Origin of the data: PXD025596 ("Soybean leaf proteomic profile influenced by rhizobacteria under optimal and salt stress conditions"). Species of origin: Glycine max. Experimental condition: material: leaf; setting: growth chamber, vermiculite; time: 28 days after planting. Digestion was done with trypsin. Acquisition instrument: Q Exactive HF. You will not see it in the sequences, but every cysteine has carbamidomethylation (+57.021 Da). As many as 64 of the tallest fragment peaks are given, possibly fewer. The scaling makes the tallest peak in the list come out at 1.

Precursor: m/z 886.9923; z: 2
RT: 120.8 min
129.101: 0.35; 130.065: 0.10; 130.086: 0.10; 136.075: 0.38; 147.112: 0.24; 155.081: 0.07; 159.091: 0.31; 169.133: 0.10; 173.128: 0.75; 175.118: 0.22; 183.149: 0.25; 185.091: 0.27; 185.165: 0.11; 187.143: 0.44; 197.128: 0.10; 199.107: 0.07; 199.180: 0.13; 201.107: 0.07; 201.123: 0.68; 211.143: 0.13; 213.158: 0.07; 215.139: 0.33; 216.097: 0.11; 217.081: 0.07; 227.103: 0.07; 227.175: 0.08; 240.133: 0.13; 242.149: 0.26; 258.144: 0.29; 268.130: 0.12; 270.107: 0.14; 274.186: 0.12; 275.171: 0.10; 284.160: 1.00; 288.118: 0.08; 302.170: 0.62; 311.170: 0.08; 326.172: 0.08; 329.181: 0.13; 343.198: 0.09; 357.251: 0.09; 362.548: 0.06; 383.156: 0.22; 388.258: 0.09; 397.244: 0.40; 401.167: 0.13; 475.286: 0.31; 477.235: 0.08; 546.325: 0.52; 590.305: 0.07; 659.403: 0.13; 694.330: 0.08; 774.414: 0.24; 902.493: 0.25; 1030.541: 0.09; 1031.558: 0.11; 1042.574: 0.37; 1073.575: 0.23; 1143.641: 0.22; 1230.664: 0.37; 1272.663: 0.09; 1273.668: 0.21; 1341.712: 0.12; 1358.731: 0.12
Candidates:
#1 SITIQSLQNEIASLQK | high, 99%
Modified residues: none
Chemical formula: C76H133N21O27
Theoretical neutral mass: 1771.9680 Da
Mass error: +1.2 ppm
Backbone bonds with an ion: 13 of 15
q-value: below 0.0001
Observed mass: 1771.970 Da
Peak annotations:
- y1-H2O, 129.101
- y1-NH3, 130.086
- y1, 147.112
- a2, 173.128
- internal-IT-CO, 187.143
- internal-IT-H2O, 197.128
- b2, 201.123
- internal-IT, 215.139
- internal-QS, 216.097
- internal-IQ, 242.149
- y2-NH3, 258.144
- y2, 275.171
- b3-H2O, 284.160
- b3, 302.170
- internal-IQS-H2O, 311.170
- internal-IQS, 329.181
- internal-TIQ, 343.198
- y3, 388.258
- b4-H2O, 397.244
- y4, 475.286
- y5, 546.325
- y6, 659.403
- y8, 902.493
- y9, 1030.541
- y10, 1143.641
- y11, 1230.664
- y12-NH3, 1341.712
- y12, 1358.731